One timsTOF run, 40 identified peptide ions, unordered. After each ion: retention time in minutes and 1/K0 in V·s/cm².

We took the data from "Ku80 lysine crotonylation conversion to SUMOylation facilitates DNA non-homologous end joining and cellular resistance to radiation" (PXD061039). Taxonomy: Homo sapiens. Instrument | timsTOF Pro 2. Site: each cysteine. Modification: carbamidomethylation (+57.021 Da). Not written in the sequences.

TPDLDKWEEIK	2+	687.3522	32.8	1.002
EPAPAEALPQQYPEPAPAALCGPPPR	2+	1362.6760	51.1	1.345
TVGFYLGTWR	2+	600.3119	54.5	0.916
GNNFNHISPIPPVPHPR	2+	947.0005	28.8	1.177
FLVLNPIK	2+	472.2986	46.5	0.826
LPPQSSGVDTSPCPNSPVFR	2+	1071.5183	35.3	1.205
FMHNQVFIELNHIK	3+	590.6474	37.8	0.894
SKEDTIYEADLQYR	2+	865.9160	26.2	1.091
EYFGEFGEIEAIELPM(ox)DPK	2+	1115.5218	76.5	1.260
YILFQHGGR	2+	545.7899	15.6	0.883
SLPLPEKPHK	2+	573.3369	7.8	0.895
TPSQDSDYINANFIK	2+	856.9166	40.9	1.093
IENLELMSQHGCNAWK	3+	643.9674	34.4	0.887
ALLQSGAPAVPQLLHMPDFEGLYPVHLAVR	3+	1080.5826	81.2	1.104
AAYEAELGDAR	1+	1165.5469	15.0	1.229
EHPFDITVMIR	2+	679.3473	51.3	0.991
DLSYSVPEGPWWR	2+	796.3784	67.4	1.029
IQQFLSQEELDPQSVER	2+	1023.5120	47.7	1.186
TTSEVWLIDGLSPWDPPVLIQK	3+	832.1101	85.3	0.956
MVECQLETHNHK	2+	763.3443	4.3	1.031
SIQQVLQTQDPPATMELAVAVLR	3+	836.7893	81.2	1.103
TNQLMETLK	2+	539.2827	23.0	0.872
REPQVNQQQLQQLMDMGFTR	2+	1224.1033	60.3	1.271
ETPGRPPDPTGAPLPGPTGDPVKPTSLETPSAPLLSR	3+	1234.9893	54.7	1.106
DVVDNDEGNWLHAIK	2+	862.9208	45.4	1.137
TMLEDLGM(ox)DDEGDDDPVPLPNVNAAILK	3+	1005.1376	78.6	1.038
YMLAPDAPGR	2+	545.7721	22.7	0.871
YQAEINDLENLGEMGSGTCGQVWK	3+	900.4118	64.0	1.115
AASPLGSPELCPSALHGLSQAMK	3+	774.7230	53.6	0.943
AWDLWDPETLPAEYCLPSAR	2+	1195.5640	80.1	1.268
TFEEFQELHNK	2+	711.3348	22.0	1.021
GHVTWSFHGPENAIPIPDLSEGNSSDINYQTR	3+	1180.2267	61.1	1.088
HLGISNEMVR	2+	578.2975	14.7	0.901
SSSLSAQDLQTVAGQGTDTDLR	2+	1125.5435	41.8	1.232
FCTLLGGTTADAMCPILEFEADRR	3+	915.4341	76.6	1.109
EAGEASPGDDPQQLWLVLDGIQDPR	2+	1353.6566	80.3	1.309
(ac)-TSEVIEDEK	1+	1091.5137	20.6	1.229
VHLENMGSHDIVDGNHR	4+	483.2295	11.0	0.786
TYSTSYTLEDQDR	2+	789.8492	18.1	1.027
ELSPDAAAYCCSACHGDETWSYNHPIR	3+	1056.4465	33.8	1.213